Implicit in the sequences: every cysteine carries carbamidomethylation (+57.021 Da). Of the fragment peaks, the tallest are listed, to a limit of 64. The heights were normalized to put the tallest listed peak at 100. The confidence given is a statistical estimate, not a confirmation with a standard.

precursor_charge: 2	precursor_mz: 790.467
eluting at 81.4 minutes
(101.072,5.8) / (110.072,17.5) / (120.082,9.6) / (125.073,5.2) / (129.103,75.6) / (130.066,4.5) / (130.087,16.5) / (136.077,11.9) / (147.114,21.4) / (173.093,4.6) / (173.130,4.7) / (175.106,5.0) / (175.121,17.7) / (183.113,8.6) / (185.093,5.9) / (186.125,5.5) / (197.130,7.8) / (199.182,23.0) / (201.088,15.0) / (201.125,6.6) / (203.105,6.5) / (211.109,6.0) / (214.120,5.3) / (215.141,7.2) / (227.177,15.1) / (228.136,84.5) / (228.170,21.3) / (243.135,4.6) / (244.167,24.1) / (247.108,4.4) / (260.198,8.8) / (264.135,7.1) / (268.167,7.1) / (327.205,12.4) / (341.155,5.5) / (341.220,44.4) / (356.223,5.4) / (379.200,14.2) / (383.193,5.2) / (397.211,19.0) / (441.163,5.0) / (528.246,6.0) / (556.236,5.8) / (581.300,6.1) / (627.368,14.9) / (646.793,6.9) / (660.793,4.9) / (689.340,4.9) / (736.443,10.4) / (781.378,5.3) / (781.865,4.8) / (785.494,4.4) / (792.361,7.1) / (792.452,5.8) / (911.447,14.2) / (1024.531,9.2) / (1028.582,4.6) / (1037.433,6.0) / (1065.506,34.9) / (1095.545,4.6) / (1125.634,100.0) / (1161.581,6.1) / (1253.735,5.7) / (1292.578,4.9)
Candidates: {"LNVKPNEIIVIGDR": "highly likely, 90%"}
Modifications: none
Formula: C70H122N20O21
Matched intensity: 30%
Backbone bonds with an ion: 6 of 13
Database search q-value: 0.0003
Neutral mass: 1578.919 Da
Assignments:
- 1125.634: y10
- 228.136: b2
- 175.121: y1
- 627.368: y11 2+
- 327.205: b3
- 211.109: b2-NH3
- 1253.735: y11
- 356.223: int EII
- 1028.582: y9
- 785.494: y7

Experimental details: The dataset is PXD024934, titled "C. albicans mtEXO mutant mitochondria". Derived from Candida albicans. The sample: material: isolated mitochondria; extract: FASP trypsin digest. Proteins were subjected to digestion with trypsin. Tandem mass spectra were obtained on LTQ Orbitrap Elite by means of HCD fragmentation.